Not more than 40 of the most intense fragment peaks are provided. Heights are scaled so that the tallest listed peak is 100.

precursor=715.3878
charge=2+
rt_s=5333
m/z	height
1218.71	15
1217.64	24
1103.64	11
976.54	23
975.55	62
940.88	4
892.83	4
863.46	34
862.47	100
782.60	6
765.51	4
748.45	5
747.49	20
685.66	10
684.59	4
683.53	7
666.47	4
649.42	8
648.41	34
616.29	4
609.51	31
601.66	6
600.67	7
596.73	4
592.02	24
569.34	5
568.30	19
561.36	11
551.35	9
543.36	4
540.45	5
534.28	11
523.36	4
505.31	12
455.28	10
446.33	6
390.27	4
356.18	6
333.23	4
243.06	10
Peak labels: y2 (333.23), y3 (446.33), b4 (455.28), a5 (540.45), b5-NH3 (551.35), y4 (561.36), b5 (568.30), b5 iso1 (569.34), y10++ (609.51), y5 (648.41), y5 iso1 (649.42), b6-NH3 (666.47), b6 (683.53), y6 (747.49), y6 iso1 (748.45), b7-NH3 (765.51), b7 (782.60), y7 (862.47), y7 iso1 (863.46), y8 (975.55), y8 iso1 (976.54), y9 (1103.64), y10 (1217.64), y10 iso1 (1218.71)
Best candidate: LVNQIDVSDLWK
Reliability: confident, 99%
Molecular formula: C65H104N16O20
Calculated mass: 1428.7613 Da
Error: -0.2 ppm
Matched intensity: 79%
Source protein: Dihydrolipoamide acetyltransferase (aceF, Q600F2)

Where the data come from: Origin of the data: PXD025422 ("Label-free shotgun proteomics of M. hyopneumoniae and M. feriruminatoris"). Species in the dataset: Mesomycoplasma hyopneumoniae 232 and Mycoplasma feriruminatoris. Experimental condition: strain: 232; material: cells; medium: Hayflick medium without glucose with 0.5% sodium pyruvate; time: 48 h growth. enzyme=trypsin. Instrument = LTQ Orbitrap Velos; fragmentation = CID. Low-resolution MS/MS; allow 0.5 m/z on fragment masses.